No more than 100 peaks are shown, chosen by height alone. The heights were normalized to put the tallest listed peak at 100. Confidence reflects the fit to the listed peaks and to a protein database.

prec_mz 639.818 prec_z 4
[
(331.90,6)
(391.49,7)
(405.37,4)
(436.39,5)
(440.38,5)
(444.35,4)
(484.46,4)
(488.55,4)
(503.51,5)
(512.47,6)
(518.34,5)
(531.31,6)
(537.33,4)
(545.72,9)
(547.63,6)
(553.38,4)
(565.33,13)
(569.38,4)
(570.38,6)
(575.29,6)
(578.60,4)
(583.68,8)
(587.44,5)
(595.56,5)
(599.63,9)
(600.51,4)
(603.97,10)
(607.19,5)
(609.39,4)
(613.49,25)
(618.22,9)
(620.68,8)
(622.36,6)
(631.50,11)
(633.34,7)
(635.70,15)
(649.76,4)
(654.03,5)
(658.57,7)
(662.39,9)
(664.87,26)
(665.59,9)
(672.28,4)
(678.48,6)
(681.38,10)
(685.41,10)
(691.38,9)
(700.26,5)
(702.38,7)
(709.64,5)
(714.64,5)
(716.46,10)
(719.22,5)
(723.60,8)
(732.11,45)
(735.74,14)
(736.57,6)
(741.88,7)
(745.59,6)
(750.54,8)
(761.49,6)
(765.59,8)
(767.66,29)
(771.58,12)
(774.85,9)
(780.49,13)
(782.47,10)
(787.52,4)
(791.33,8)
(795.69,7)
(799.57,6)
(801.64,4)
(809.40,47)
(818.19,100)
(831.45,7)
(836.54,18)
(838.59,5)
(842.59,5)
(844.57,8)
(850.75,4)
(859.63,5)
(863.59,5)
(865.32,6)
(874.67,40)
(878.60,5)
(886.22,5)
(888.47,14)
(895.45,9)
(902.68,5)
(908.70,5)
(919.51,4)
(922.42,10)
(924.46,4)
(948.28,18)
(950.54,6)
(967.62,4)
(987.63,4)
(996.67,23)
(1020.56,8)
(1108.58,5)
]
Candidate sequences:
1. SGKYEPFITAPRPSHGDFTYSAK (confidence 99%)
PTMs: none
Elemental formula: C117H170N30O35
Calculated monoisotopic mass: 2555.2445 Da
Explained intensity: 43%
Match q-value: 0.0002
Annotated peaks: 569.38 = y5, 716.46 = y6, 831.45 = y7, 888.47 = y8, 732.11 = y13++, 767.66 = y14++, 818.19 = y15++, 545.72 = y15+++, 874.67 = y16++, 948.28 = y17++, 996.67 = y18++, 565.33 = b5, 662.39 = b6, 809.40 = b7, 922.42 = b8, 780.49 = b21+++, 665.59 = b12-H2O++, 635.70 = parent-H2O++++

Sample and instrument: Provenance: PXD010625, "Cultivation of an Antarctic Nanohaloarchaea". Conditions of this sample: run type: fraction series; organism: Candidatus Nanohaloarchaeum antarcticus with Halorubrum lacusprofundi (enrichment co-culture); material: cells (whole cell protein extract); extract: SDS-PAGE gel slice, in-gel trypsin digest; fraction: gel slice below 52 kDa. Enzyme used for proteolysis: trypsin. The experiment used Orbitrap Fusion Lumos as its mass spectrometer. Fragment masses are of low resolution, good to about 0.5 m/z.